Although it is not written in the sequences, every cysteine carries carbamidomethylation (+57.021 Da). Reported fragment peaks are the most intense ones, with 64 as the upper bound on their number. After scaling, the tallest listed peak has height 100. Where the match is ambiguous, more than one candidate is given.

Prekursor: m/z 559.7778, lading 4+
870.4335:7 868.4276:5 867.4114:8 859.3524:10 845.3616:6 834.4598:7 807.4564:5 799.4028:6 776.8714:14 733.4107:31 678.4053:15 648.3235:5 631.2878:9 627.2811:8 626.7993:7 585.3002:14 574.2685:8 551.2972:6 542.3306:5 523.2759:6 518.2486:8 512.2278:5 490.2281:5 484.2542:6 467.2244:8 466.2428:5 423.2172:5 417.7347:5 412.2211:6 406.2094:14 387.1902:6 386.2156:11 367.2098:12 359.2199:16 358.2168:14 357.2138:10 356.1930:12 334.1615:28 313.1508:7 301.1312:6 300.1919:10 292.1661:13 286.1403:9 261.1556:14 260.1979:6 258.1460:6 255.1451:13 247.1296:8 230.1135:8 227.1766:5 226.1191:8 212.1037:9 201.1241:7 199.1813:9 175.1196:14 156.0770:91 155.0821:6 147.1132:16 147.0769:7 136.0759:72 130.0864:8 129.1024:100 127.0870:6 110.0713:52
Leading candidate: YKNPYHNQIHAADVTQTVH
Probability: 0.99
Calculated monoisotopic mass: 2235.0821 Da; Mass error: -0.0 ppm; Matched intensity: 45%; From protein: Dual specificity calcium/calmodulin-dependent 3',5'-cyclic nucleotide phosphodiesterase 1B (PDE1B, Q01064); Residues: 218-236; Organism: Homo sapiens
What each peak is:
870.4335:7(y8) 868.4276:5(unassigned) 867.4114:8(unassigned) 859.3524:10(unassigned) 845.3616:6(unassigned) 834.4598:7(unassigned) 807.4564:5(unassigned) 799.4028:6(y7) 776.8714:14(b13²⁺) 733.4107:31(unassigned) 678.4053:15(unassigned) 648.3235:5(b10²⁺) 631.2878:9(unassigned) 627.2811:8(unassigned) 626.7993:7(unassigned) 585.3002:14(y5) 574.2685:8(unassigned) 551.2972:6(unassigned) 542.3306:5(unassigned) 523.2759:6(unassigned) 518.2486:8(b13³⁺) 512.2278:5(internal NPYH) 490.2281:5(unassigned) 484.2542:6(y4) 467.2244:8(y4-NH3) 466.2428:5(y4-H2O) 423.2172:5(unassigned) 417.7347:5(unassigned) 412.2211:6(unassigned) 406.2094:14(b3) 387.1902:6(internal ADVT) 386.2156:11(unassigned) 367.2098:12(unassigned) 359.2199:16(unassigned) 358.2168:14(unassigned) 357.2138:10(unassigned) 356.1930:12(y3) 334.1615:28(unassigned) 313.1508:7(unassigned) 301.1312:6(internal YH) 300.1919:10(unassigned) 292.1661:13(b2) 286.1403:9(internal ADV) 261.1556:14(unassigned) 260.1979:6(unassigned) 258.1460:6(unassigned) 255.1451:13(y2) 247.1296:8(unassigned) 230.1135:8(internal TQ) 227.1766:5(unassigned) 226.1191:8(unassigned) 212.1037:9(internal NP) 201.1241:7(internal VT) 199.1813:9(unassigned) 175.1196:14(unassigned) 156.0770:91(y1) 155.0821:6(unassigned) 147.1132:16(unassigned) 147.0769:7(unassigned) 136.0759:72(imm. Y) 130.0864:8(unassigned) 129.1024:100(unassigned) 127.0870:6(unassigned) 110.0713:52(imm. H)

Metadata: Origin (species): Homo sapiens. The sample: clinical group: histologically normal; time: adult; material: frontal cortex; extract: basic reversed-phase peptide fractionation; method: basic reversed-phase fractionation, LTQ Orbitrap Elite; fraction: 03. Peptides were fragmented with HCD.